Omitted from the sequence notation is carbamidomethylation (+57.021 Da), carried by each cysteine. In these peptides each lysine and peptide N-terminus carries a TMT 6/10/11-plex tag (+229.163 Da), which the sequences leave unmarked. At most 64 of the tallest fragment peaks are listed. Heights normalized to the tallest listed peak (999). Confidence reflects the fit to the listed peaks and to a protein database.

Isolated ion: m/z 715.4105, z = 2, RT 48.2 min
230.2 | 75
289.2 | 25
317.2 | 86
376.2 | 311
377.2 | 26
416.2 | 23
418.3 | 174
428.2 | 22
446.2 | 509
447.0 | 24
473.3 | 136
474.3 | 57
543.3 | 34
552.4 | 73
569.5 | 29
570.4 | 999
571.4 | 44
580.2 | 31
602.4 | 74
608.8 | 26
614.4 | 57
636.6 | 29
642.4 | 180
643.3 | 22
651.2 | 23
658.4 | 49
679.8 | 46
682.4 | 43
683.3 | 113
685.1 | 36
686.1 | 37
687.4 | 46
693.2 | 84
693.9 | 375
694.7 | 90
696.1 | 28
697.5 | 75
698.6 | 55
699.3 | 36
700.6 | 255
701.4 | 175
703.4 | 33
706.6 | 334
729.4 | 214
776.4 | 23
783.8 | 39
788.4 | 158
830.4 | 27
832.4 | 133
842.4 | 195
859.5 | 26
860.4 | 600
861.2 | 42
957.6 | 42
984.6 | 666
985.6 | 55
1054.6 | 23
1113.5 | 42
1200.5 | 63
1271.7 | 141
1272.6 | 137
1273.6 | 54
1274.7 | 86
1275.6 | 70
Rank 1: SEPVSMPPK
Match probability: 99%
Modifications: only the fixed ones; Calculated monoisotopic mass: 1428.8052 Da; Precursor mass error: +0.8 ppm; Cleavages seen: 8 of 8; Organism: Homo sapiens
Annotation:
289.2 → a1
317.2 → b1
376.2 → y1
377.2 → y1 isotope
418.3 → a2
428.2 → b2-H2O
446.2 → b2
447.0 → b2 isotope
473.3 → y2
474.3 → y2 isotope
543.3 → b3
552.4 → y3-H2O
570.4 → y3
571.4 → y3 isotope
614.4 → a4
642.4 → b4
643.3 → b4 isotope
701.4 → y4
706.6 → precursor-H2O^2+
729.4 → b5
788.4 → y5
832.4 → a6
842.4 → b6-H2O
860.4 → b6
861.2 → b6 isotope
957.6 → b7
984.6 → y7
985.6 → y7 isotope
1054.6 → b8
1113.5 → y8

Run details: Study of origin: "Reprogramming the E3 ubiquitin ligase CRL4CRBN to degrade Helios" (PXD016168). The sample is from Homo sapiens. Sample conditions: run type: fraction series; strain: Jurkat; material: cells; health: T-cell acute lymphoblastic leukemia cell line; time: 4 hours; tmt channels: vehicle (DMSO) x3, ALV1 1 µM, ALV2 1 µM; fraction: 6. The digest was prepared with trypsin. Which instrument and fragmentation? Orbitrap Fusion Lumos and CID. Expect fragment mass errors of up to 0.5 m/z.